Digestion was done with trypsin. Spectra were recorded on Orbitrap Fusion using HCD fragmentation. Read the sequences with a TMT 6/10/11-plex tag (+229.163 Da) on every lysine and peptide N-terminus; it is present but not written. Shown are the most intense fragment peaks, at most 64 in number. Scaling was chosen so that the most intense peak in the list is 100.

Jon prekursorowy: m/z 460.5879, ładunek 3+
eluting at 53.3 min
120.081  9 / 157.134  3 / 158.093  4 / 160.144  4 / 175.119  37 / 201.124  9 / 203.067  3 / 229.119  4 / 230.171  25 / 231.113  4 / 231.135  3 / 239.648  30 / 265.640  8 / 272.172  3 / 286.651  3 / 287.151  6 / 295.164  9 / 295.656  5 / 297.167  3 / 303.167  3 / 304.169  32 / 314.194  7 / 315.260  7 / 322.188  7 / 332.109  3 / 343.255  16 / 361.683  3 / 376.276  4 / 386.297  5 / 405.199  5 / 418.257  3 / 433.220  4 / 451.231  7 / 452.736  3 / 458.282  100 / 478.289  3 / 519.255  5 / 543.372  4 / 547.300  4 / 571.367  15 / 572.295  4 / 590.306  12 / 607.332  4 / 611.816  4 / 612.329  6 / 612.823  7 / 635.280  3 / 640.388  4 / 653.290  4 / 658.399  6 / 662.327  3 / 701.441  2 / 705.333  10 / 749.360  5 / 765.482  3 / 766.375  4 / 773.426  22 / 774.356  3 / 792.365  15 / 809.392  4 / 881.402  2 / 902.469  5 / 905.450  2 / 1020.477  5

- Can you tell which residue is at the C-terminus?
  The residue is arginine (R).

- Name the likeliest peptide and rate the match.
  LDISDEFRR
Match confidence: 99%

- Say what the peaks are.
  b2 = 458.282; y1 = 175.119; y4^2+ = 304.169; y3^2+ = 239.648; intact tag = 230.171; b5 = 773.426; b1 = 343.255; y6-17 = 792.365; b3 = 571.367; y4-17 = 590.306; y5-17 = 705.333; y4-18^2+ = 295.164; internal IS = 201.124; imm F = 120.081; a1 = 315.260; y2-17 = 314.194; b4 = 658.399; y4-17^2+ = 295.656; y8^2+ = 519.255; y6^2+ = 405.199; y8-17 = 1020.477; b6 = 902.469; a3 = 543.372; internal DI = 229.119; y4 = 607.332; b4-18 = 640.388; y6 = 809.392; internal EFR = 433.220; y1-17 = 158.093; y3-17^2+ = 231.135; y3 = 478.289; internal SDE = 332.109; internal SD = 203.067; y7-18^2+ = 452.736; y5^2+ = 361.683; y7-17 = 905.450

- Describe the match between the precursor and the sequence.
  Compared with the calculated m/z (460.5875), the error amounts to +0.8 ppm.

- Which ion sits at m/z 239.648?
  It is y3^2+ at m/z 239.648: the last 3 residues (FRR), charge 2+.

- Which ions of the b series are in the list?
  b1, b2, b3, b4, b5 and b6.